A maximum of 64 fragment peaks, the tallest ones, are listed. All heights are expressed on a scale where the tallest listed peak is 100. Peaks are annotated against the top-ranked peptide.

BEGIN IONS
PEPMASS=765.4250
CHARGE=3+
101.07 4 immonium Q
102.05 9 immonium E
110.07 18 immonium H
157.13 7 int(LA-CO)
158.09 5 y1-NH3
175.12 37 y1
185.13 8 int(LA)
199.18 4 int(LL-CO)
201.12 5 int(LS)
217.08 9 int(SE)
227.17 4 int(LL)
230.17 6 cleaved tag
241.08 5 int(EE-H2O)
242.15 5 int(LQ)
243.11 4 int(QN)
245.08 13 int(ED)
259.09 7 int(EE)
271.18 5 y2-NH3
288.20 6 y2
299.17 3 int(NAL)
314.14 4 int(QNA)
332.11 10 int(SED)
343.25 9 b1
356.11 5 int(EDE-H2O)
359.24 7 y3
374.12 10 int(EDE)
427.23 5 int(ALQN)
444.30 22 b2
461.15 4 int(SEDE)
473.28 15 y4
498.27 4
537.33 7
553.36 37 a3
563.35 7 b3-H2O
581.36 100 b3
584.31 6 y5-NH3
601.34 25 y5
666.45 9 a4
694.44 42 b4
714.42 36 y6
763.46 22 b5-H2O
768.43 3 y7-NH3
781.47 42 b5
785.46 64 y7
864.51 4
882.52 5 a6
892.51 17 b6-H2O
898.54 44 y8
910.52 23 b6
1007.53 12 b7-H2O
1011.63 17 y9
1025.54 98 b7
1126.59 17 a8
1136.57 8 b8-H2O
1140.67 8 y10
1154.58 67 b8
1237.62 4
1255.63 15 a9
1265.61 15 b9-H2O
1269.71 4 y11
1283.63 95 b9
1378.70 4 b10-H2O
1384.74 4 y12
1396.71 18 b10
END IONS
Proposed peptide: [TMT6plex]-LTHLSEDEELLALQNALR
Probability: 99%
Chemical formula: C97[13C]4H169N26[15N]O33
Bonds covered: 17 of 17
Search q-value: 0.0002
Measured neutral mass: 2293.253 Da
Order not fixed by the main ion series: none

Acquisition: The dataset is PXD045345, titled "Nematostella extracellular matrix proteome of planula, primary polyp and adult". Material from Nematostella vectensis was analysed. The sample: material: decellularized mesoglea (extracellular matrix). The sample was digested using trypsin. Run on Q Exactive.